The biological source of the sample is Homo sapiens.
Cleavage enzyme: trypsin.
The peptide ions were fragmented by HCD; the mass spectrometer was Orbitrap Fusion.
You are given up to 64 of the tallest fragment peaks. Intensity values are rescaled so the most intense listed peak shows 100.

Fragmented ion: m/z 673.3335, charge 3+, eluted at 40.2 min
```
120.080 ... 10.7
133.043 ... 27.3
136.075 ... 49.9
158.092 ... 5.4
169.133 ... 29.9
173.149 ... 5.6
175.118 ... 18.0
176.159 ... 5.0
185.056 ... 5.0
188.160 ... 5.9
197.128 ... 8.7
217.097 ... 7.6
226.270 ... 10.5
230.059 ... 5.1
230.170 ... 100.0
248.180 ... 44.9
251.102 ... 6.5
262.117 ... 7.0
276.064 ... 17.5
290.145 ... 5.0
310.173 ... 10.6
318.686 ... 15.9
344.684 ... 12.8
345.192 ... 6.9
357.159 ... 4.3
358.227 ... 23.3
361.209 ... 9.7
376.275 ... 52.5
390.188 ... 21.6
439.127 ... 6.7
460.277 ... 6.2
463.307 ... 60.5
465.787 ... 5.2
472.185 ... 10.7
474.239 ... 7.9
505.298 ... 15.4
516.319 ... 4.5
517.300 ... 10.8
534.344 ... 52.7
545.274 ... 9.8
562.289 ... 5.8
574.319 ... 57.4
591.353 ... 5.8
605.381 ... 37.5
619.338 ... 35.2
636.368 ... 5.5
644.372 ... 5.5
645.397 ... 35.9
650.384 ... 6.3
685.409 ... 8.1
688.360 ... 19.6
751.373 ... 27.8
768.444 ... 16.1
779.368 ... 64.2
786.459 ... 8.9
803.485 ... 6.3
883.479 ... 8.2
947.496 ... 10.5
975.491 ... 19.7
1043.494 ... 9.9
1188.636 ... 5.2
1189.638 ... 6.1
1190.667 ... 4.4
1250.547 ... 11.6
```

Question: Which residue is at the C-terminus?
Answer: Lysine, K.

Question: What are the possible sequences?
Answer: [TMT6plex]-QFNC[Carbamidomethyl]PVC[Carbamidomethyl]DYAASK[TMT6plex]
Certainty: almost certain, 99%

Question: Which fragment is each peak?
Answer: immonium F (120.080), immonium C(cam) (133.043), immonium Y (136.075), internal PV-CO (169.133), internal PV (197.128), cleaved tag (230.170), internal FN (262.117), internal C[Carbamidomethyl]D (276.064), internal C[Carbamidomethyl]PV (357.159), b1 (358.227), y1 (376.275), internal C[Carbamidomethyl]DY (439.127), y2 (463.307), internal PVC[Carbamidomethyl]D (472.185), b2 (505.298), y3 (534.344), y4 (605.381), b3 (619.338), a4 (751.373), y5 (768.444), b4 (779.368), y6 (883.479), a6 (947.496), b6 (975.491), y7 (1043.494), b8 (1250.547)

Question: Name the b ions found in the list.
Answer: b1, b2, b3, b4, b6 and b8.

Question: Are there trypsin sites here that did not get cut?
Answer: No site was missed.

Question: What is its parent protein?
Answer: RE1-silencing transcription factor (REST, Q13127), residues 388 to 400.